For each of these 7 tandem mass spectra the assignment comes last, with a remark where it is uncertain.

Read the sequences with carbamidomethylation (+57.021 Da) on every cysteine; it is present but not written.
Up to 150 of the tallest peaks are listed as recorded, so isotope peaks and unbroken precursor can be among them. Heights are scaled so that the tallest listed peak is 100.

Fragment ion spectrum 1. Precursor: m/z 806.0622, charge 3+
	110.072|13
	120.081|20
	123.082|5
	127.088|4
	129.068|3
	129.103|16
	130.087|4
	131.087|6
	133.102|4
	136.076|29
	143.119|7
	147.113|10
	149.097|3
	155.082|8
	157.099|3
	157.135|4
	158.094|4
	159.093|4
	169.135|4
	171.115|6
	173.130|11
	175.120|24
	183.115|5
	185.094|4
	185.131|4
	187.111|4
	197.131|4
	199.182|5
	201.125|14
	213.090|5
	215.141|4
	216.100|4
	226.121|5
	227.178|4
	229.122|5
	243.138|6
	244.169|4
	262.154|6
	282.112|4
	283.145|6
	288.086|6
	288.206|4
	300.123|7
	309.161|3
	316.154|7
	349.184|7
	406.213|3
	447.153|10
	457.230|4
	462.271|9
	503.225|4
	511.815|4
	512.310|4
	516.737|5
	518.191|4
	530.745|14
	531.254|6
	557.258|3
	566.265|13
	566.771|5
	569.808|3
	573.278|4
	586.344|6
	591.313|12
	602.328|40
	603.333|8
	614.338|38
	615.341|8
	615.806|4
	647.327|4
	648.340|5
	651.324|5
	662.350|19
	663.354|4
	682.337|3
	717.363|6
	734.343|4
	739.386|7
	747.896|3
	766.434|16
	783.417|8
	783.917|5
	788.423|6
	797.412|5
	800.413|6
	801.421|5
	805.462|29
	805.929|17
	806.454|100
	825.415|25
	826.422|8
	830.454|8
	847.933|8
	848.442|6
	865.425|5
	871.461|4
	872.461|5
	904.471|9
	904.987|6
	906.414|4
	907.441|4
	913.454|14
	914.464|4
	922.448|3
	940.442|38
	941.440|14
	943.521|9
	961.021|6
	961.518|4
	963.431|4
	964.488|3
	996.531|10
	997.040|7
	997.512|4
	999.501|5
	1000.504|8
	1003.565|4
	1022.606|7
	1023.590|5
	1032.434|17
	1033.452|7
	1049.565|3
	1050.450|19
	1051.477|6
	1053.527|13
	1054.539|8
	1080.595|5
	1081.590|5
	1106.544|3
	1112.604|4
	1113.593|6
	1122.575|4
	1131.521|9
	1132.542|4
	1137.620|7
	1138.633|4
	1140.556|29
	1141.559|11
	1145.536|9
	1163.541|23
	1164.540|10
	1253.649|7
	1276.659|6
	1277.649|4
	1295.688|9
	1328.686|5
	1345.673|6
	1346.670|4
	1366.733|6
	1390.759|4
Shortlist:
#1 GPPGPP[+15.9949]GASGDGSLLSLDYAELSSR (0.35)
#2 GPP[+15.9949]GPPGASGDGSLLSLDYAELSSR (0.35)
The site of the modification is ambiguous.
Ions assigned, taking the likeliest candidate:
m/z 127.088: a2
m/z 136.076: immonium Y
m/z 155.082: b2
m/z 158.094: y1-NH3
m/z 175.120: y1
m/z 216.100: int(GAS)
m/z 262.154: y2
m/z 309.161: b4
m/z 316.154: int(SLD)
m/z 349.184: y3
m/z 406.213: b5
m/z 462.271: y4
m/z 591.313: y5
m/z 647.327: b8
m/z 662.350: y6
m/z 663.354: y6 isotope
m/z 734.343: b9
m/z 825.415: y7
m/z 826.422: y7 isotope
m/z 906.414: b11
m/z 940.442: y8
m/z 941.440: y8 isotope
m/z 963.431: b12
m/z 1032.434: b13-H2O
m/z 1050.450: b13
m/z 1053.527: y9
m/z 1054.539: y9 isotope
m/z 1140.556: y10
m/z 1141.559: y10 isotope
m/z 1145.536: b14-H2O
m/z 1163.541: b14
m/z 1164.540: b14 isotope
m/z 1253.649: y11
m/z 1366.733: y12

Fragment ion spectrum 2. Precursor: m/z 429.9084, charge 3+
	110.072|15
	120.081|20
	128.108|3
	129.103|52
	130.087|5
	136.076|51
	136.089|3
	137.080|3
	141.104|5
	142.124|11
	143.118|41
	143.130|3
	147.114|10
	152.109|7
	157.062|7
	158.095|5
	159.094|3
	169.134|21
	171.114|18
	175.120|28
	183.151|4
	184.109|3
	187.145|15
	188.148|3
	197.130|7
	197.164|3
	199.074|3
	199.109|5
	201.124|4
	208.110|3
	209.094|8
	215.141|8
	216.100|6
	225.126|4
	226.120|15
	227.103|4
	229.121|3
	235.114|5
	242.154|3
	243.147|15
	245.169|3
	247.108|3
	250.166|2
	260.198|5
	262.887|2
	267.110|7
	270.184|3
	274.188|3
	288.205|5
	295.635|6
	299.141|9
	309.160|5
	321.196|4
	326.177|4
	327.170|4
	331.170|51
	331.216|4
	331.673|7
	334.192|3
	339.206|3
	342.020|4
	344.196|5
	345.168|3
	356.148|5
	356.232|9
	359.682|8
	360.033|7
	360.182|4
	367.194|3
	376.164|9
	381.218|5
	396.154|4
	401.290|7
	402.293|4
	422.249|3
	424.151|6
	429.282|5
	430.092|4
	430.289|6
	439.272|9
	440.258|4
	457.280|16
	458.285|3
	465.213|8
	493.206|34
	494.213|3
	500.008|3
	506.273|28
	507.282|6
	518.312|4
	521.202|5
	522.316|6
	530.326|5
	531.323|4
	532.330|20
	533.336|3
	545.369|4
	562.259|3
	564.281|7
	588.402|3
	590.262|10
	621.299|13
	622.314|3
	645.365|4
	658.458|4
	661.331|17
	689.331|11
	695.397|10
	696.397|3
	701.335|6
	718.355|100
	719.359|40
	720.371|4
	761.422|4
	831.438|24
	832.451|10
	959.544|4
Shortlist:
#1 LTNKLPDLW[+31.9898]R (0.90)
PTMs: dioxidation on W9
Elemental formula: C58H94N16O17
Theoretical neutral mass: 1286.6983 Da
Backbone bonds with an ion: 7 of 9
Ions assigned:
m/z 158.095: y1-NH3
m/z 159.094: immonium W
m/z 175.120: y1
m/z 187.145: a2
m/z 188.148: a2 isotope
m/z 197.130: b2-H2O
m/z 215.141: b2
m/z 344.196: int(TNK)
m/z 356.232: int(NKL)
m/z 359.682: y5^2+
m/z 360.182: y5^2+ isotope
m/z 376.164: y2-NH3
m/z 429.282: a4
m/z 439.272: b4-H2O
m/z 440.258: b4-NH3
m/z 457.280: b4
m/z 458.285: b4 isotope
m/z 506.273: y3
m/z 507.282: y3 isotope
m/z 621.299: y4
m/z 701.335: y5-NH3
m/z 718.355: y5
m/z 719.359: y5 isotope
m/z 831.438: y6
m/z 959.544: y7

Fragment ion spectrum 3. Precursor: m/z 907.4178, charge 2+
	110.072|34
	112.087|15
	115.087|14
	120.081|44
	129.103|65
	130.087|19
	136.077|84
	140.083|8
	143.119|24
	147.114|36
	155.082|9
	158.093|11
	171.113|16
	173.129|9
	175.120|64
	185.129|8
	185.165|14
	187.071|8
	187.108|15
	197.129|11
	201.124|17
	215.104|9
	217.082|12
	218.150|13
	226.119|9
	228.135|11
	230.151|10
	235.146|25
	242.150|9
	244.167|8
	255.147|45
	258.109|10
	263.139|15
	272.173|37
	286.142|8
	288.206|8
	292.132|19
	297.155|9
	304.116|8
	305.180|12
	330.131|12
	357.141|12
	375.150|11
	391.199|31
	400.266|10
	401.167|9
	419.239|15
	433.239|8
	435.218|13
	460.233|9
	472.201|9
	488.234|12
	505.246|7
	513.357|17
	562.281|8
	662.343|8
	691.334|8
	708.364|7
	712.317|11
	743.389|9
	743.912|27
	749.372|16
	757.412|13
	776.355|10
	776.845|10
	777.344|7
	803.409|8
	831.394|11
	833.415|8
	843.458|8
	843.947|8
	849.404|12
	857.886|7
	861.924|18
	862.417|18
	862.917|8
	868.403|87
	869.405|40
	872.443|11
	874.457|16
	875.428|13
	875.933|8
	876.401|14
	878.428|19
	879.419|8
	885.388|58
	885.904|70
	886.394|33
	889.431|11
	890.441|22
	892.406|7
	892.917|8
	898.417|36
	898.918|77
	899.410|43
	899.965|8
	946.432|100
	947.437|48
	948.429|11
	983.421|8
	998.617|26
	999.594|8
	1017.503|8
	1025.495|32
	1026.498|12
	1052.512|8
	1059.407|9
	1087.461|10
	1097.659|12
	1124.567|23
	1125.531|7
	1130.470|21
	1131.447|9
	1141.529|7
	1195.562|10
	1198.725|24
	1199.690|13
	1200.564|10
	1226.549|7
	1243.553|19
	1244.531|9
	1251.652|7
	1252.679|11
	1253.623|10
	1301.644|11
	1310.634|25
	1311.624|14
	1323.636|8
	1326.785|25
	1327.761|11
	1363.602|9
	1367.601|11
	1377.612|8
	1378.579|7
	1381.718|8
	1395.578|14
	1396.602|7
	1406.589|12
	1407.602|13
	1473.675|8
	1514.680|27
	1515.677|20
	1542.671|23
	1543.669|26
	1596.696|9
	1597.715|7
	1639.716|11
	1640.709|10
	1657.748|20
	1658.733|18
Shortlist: unidentified

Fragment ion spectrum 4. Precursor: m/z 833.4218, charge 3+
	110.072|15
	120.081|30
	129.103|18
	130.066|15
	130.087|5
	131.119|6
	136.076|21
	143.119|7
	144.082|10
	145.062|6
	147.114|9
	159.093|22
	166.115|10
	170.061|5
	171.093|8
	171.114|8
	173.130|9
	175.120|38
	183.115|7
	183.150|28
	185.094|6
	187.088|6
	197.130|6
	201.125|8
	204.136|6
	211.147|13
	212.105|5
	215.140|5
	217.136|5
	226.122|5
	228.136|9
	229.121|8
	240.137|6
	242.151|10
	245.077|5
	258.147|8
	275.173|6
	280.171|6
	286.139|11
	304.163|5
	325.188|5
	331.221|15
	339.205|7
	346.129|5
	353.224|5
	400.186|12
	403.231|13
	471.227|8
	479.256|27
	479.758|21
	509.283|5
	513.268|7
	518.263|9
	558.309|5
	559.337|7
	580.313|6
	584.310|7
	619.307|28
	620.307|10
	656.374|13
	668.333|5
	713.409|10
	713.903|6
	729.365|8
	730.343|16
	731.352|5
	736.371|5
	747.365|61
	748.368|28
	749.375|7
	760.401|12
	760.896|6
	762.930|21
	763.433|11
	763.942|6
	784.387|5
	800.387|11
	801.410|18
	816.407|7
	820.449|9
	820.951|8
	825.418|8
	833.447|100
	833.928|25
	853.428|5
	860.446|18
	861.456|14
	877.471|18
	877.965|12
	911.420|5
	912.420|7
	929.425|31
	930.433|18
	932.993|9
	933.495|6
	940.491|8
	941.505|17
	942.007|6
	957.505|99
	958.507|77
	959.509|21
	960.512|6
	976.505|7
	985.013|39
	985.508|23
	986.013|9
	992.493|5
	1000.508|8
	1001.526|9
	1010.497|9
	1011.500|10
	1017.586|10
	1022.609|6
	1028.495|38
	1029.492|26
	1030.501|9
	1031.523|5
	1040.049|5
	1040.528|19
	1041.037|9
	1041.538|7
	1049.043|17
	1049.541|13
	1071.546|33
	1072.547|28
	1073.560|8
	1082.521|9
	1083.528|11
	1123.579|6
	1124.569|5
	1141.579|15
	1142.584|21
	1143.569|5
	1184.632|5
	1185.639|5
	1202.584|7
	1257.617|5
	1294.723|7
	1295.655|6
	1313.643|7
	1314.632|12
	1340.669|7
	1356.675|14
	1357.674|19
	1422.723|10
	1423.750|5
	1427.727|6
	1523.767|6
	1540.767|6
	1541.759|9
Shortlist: no confident match

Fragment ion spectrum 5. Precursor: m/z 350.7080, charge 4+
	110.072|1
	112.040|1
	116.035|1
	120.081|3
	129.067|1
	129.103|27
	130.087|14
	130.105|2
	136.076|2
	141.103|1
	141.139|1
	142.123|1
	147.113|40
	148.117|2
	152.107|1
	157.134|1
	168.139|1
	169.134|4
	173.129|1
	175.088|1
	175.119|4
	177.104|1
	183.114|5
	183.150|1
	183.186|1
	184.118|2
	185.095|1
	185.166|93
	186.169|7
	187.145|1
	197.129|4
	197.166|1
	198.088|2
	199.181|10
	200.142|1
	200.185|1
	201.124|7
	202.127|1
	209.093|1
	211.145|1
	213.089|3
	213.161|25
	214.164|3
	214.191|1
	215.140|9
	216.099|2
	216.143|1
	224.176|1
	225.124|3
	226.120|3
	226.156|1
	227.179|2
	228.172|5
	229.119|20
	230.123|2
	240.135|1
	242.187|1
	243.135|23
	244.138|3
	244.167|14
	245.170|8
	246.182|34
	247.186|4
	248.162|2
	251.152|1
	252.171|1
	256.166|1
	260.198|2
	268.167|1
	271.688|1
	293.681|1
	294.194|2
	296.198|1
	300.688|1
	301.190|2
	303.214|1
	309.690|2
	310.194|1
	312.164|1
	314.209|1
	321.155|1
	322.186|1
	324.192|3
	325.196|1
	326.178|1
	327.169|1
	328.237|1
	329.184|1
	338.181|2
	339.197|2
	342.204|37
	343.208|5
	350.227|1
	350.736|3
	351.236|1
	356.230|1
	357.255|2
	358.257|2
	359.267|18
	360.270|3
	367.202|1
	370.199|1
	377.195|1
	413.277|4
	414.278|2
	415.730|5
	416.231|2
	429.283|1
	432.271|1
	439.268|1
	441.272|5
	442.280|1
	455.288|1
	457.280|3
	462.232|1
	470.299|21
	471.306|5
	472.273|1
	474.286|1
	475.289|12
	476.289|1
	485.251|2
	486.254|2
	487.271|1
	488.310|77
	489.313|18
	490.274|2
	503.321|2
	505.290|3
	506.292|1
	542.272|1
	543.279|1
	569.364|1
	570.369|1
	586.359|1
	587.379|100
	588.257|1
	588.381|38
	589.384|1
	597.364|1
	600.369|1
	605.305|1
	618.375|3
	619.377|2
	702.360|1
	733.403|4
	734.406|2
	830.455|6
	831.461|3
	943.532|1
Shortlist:
#1 LTNKLPDLW[+15.9949]RK (0.40)
Ions assigned:
m/z 129.103: y1-H2O
m/z 130.087: y1-NH3
m/z 130.105: y1-H2O isotope
m/z 147.113: y1
m/z 148.117: y1 isotope
m/z 187.145: a2
m/z 197.129: b2-H2O
m/z 215.140: b2
m/z 216.143: b2 isotope
m/z 301.190: a3
m/z 303.214: y2
m/z 309.690: y4^2+
m/z 310.194: y4^2+ isotope
m/z 329.184: b3
m/z 367.202: y5^2+
m/z 415.730: y6^2+
m/z 416.231: y6^2+ isotope
m/z 429.283: a4
m/z 439.268: b4-H2O
m/z 457.280: b4
m/z 472.273: y7^2+
m/z 505.290: y3
m/z 506.292: y3 isotope
m/z 570.369: b5
m/z 618.375: y4
m/z 619.377: y4 isotope
m/z 733.403: y5
m/z 734.406: y5 isotope
m/z 830.455: y6
m/z 831.461: y6 isotope
m/z 943.532: y7

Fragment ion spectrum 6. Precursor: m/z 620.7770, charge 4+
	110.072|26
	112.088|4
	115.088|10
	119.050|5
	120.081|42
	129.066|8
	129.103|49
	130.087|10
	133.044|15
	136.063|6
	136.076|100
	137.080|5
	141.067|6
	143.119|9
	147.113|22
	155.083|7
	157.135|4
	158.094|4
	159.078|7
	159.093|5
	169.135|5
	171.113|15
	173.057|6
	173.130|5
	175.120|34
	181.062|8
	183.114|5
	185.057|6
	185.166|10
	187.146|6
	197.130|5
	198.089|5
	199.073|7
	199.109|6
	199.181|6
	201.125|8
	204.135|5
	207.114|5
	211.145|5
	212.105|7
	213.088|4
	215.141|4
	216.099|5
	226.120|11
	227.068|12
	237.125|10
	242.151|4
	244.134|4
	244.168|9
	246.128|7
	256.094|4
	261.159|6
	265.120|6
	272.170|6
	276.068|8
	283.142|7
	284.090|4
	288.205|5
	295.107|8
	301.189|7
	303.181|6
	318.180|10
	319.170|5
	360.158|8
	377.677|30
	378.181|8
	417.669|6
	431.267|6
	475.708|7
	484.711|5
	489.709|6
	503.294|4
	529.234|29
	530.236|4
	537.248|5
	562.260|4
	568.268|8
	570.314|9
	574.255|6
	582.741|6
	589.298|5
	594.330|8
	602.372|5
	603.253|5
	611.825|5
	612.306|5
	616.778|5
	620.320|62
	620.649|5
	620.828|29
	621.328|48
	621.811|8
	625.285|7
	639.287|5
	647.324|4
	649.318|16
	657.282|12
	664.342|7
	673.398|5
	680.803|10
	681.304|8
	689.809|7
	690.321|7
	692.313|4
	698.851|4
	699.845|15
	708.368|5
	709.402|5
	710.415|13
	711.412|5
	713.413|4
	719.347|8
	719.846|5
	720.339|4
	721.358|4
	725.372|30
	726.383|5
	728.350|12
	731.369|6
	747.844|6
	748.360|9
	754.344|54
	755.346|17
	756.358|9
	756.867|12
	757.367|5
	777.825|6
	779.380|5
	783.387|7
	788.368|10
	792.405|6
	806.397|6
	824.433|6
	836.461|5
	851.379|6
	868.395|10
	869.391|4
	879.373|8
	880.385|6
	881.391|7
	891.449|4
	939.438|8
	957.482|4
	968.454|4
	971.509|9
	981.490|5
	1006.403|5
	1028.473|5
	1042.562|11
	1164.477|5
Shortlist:
#1 CDLCK[+27.9949]PGFTGLTYANPQGCHR (0.35)
#2 CDLCKPGFT[+27.9949]GLTYANPQGCHR (0.25)
#3 [+27.9949]-CDLCKPGFTGLTYANPQGCHR (0.15)
#4 CDLCKPGFTGLT[+27.9949]YANPQGCHR (0.10)
The site of the modification is ambiguous.
Ions assigned, taking the likeliest candidate:
m/z 110.072: immonium H
m/z 112.088: immonium R-NH3
m/z 120.081: immonium F
m/z 133.044: a1
m/z 136.076: immonium Y
m/z 137.080: immonium Y isotope
m/z 158.094: y1-NH3
m/z 175.120: y1
m/z 265.120: y4^2+
m/z 276.068: b2
m/z 283.142: int(ANP)
m/z 377.677: y6^2+
m/z 378.181: y6^2+ isotope
m/z 529.234: y4
m/z 530.236: y4 isotope
m/z 582.741: b10^2+
m/z 639.287: b11^2+
m/z 657.282: y5
m/z 680.803: b12-H2O^2+
m/z 681.304: b12-H2O^2+ isotope
m/z 689.809: b12^2+
m/z 754.344: y6
m/z 755.346: y6 isotope
m/z 851.379: y7-NH3
m/z 868.395: y7
m/z 869.391: y7 isotope
m/z 939.438: y8
m/z 1006.403: b8
m/z 1164.477: b10

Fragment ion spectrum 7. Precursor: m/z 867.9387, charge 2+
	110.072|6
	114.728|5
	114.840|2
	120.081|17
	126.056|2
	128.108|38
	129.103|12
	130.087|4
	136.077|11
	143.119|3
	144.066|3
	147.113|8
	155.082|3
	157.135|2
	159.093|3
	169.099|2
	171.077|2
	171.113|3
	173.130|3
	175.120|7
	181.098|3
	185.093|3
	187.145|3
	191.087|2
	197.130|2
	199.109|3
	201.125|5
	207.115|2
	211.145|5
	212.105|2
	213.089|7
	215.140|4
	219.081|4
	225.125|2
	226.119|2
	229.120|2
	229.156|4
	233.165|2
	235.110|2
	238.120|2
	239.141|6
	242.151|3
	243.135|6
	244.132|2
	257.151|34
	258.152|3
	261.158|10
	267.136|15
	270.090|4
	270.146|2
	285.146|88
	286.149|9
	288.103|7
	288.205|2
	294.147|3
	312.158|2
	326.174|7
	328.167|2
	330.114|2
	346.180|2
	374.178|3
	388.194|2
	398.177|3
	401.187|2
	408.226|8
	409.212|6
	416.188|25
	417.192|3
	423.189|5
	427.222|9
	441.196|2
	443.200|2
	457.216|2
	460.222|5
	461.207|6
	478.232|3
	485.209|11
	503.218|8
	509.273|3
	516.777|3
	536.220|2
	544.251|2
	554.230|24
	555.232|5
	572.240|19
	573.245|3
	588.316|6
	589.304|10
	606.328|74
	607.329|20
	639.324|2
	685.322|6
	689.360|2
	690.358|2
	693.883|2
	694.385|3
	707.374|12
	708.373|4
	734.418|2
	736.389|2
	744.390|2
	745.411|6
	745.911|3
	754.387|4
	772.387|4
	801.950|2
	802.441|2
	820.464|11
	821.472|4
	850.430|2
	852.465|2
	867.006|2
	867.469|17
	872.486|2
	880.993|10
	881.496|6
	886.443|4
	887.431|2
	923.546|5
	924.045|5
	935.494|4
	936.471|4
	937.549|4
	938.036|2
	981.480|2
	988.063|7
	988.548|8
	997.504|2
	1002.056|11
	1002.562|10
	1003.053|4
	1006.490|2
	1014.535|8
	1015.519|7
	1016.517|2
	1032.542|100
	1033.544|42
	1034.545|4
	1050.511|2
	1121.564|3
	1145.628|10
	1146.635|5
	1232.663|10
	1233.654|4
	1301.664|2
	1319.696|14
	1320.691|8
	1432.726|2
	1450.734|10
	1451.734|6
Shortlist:
#1 [+42.0106]-LEMSSLPDLTPTFNK (0.85)
PTMs: acetylation on the N-terminus
Elemental formula: C77H123N17O26S
Theoretical neutral mass: 1733.8546 Da
Backbone bonds with an ion: 13 of 14
Ions assigned:
m/z 120.081: immonium F
m/z 128.108: a1
m/z 129.103: y1-H2O
m/z 130.087: y1-NH3
m/z 147.113: y1
m/z 171.113: int(TP-CO)
m/z 173.130: int(SL-CO)
m/z 181.098: int(TP-H2O)
m/z 185.093: int(PD-CO)
m/z 187.145: int(LT-CO)
m/z 191.087: int(MS-CO)
m/z 197.130: int(LT-H2O)
m/z 199.109: int(TP)
m/z 201.125: int(SL)
m/z 211.145: int(LP)
m/z 213.089: int(PD)
m/z 215.140: int(LT)
m/z 219.081: int(MS)
m/z 229.120: int(DL)
m/z 244.132: y2-NH3
m/z 257.151: a2
m/z 258.152: a2 isotope
m/z 261.158: y2
m/z 267.136: b2-H2O
m/z 285.146: b2
m/z 286.149: b2 isotope
m/z 326.174: int(LPD)
m/z 328.167: int(PTF-H2O)
m/z 346.180: int(PTF)
m/z 388.194: a3
m/z 398.177: b3-H2O
m/z 408.226: y3
m/z 416.188: b3
m/z 417.192: b3 isotope
m/z 427.222: int(PDLT)
m/z 460.222: int(PTFN)
m/z 485.209: b4-H2O
m/z 503.218: b4
m/z 509.273: y4
m/z 516.777: y9^2+
m/z 572.240: b5-H2O
m/z 573.245: b5-H2O isotope
m/z 588.316: y5-H2O
m/z 589.304: y5-NH3
m/z 606.328: y5
m/z 607.329: y5 isotope
m/z 685.322: b6-H2O
m/z 689.360: y6-H2O
m/z 690.358: y6-NH3
m/z 707.374: y6
m/z 708.373: y6 isotope
m/z 802.441: y7-H2O
m/z 820.464: y7
m/z 821.472: y7 isotope
m/z 935.494: y8
m/z 1014.535: y9-H2O
m/z 1015.519: y9-NH3
m/z 1016.517: y9-NH3 isotope
m/z 1032.542: y9
m/z 1033.544: y9 isotope
m/z 1034.545: y9 2nd isotope
m/z 1145.628: y10
m/z 1146.635: y10 isotope
m/z 1232.663: y11
m/z 1301.664: y12-H2O
m/z 1319.696: y12
m/z 1320.691: y12 isotope
m/z 1432.726: y13-H2O
m/z 1450.734: y13
m/z 1451.734: y13 isotope

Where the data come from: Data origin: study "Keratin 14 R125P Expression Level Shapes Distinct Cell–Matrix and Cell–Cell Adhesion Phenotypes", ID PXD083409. The sample material stems from Homo sapiens. The study asks how the expression level of the dominant keratin 14 R125P mutation, which causes epidermolysis bullosa simplex, reshapes the adhesome and matrisome. Integrin adhesion complexes were isolated from isogenic human keratinocyte lines expressing defined ratios of wild-type and mutant K14 and quantified by label-free spectral-count proteomics. Proteins were cut into peptides with trypsin. These spectra were measured on Q Exactive HF.